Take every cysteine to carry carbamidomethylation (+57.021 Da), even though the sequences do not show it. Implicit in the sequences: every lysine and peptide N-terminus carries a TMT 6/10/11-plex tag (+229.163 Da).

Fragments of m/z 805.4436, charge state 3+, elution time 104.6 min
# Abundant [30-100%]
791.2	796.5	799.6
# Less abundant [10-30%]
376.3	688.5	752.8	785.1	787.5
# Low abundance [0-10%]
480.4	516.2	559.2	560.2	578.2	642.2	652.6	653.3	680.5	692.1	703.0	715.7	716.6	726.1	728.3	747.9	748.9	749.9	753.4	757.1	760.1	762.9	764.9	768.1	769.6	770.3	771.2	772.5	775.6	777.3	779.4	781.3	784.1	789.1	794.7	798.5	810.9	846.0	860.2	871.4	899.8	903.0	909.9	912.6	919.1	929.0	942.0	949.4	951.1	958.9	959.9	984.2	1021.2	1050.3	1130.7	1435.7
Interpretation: MTDLVAVWDVALSDGVHK, probability 0.99
PTMs: only the fixed ones
Theoretical neutral mass: 2413.3081 Da
Intensity explained: 18%
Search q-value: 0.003
Order not fixed by the main ion series: M1-V5, W8-A11, D14-H17
Fragment assignments: 376.3 [y1]; 784.1 [y5]; 871.4 [y6]; 728.3 [y11++]; 789.1 [b5]; 860.2 [b6]; 715.7 [b11++]; 772.5 [b12++]; 559.2 [b3-H2O]; 771.2 [b5-H2O]; 799.6 [prec-H2O+++]

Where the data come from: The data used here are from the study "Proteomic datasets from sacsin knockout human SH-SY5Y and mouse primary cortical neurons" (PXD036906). This sample is of Mus musculus origin. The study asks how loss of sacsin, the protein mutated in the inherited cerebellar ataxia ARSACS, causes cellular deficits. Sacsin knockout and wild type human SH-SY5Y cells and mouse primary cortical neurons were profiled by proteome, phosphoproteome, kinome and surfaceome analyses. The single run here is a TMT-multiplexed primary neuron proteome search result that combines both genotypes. For digestion, trypsin was used. Dissociation method: CID. Low-resolution MS/MS; allow 0.5 m/z on fragment masses.